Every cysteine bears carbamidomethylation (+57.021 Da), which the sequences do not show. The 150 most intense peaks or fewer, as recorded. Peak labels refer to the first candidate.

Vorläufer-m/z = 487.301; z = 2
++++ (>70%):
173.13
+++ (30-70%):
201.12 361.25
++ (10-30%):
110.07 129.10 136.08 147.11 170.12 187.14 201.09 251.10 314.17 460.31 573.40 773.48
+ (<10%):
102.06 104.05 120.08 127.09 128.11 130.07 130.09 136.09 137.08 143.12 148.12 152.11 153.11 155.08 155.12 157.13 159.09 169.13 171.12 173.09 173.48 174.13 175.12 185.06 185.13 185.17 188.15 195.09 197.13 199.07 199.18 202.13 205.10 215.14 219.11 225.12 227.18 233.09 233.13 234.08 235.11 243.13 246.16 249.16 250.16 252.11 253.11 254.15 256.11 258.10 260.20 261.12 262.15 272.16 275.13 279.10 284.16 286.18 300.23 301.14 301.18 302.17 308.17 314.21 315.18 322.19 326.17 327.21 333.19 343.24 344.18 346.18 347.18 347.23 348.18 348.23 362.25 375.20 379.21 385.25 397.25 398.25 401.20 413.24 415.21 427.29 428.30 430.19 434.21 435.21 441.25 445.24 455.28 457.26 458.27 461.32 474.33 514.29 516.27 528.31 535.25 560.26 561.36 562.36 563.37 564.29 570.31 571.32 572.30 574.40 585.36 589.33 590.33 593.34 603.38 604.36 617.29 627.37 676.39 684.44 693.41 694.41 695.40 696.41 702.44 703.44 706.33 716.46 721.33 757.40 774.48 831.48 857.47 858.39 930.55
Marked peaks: {"173.13": "a2", "201.12": "b2", "361.25": "y2", "773.48": "y6", "460.31": "y3", "314.17": "internal LAE", "573.40": "y4", "147.11": "y1", "201.09": "internal AE", "129.10": "y1-H2O", "702.44": "y5", "774.48": "y6 M+1", "314.21": "internal VK(+86.04)", "174.13": "a2 M+1", "272.16": "b3", "130.09": "y1-NH3", "343.24": "y2-H2O", "173.09": "internal AE-CO", "157.13": "internal LA-CO", "362.25": "y2 M+1", "413.24": "internal AEIV", "684.44": "y5-H2O", "703.44": "y5 M+1", "574.40": "y4 M+1", "243.13": "internal EI", "461.32": "y3 M+1", "215.14": "internal EI-CO", "315.18": "internal LAE M+1", "202.13": "b2 M+1", "185.13": "internal LA", "427.29": "internal IVK(+86.04)", "401.20": "b4", "254.15": "b3-H2O", "514.29": "b5", "148.12": "y1 M+1", "102.06": "immonium E", "225.12": "internal EI-H2O"}
Peptide: SLAEIVK(+86.04)K
Assignment confidence: 90%
Elemental formula: C44H80N10O14 | Calculated mass: 972.5855 Da | Bonds covered: 6 of 7 | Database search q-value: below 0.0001 | Protein's organism: Mus musculus | Precursor neutral mass: 972.587 Da | Order not shown by the fragments: S1-L2

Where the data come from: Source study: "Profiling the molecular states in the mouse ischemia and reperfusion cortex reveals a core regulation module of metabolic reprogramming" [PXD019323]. Species sampled: Mus musculus. Proteolysis: trypsin. Instrument: Q Exactive Plus, HCD.